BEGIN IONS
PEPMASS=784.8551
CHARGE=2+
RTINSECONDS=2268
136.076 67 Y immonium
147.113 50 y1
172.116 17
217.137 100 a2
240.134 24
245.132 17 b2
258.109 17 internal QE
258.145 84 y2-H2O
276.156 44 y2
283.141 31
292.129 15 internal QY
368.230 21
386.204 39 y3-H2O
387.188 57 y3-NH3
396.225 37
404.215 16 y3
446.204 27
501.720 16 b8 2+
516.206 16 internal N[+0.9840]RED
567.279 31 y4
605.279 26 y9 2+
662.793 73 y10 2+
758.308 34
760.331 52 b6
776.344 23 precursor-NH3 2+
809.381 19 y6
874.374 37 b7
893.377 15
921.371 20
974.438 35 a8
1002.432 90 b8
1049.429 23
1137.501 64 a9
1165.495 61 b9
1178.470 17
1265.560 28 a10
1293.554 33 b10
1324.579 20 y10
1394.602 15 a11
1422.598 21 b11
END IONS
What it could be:
1. MLN[+0.9840]REDNQYQEK (confidence 99%)
Mods: deamidation on N3
Formula: C64H101N19O25S
Theoretical neutral mass: 1567.6937 Da
Mass error: +1.3 ppm
Matched intensity: 81%
From protein: Small ribosomal subunit protein uS5 (rpsE, Q8RIH3)

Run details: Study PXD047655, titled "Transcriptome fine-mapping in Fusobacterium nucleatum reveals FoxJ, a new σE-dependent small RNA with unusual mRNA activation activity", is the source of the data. The sample material stems from Fusobacterium nucleatum subsp. nucleatum ATCC 23726. Sample details: strain: ATCC 23726; material: cells; genome: NZ_CP028109.1. Cleaved with trypsin. Spectra from Orbitrap Fusion, fragmentation method HCD.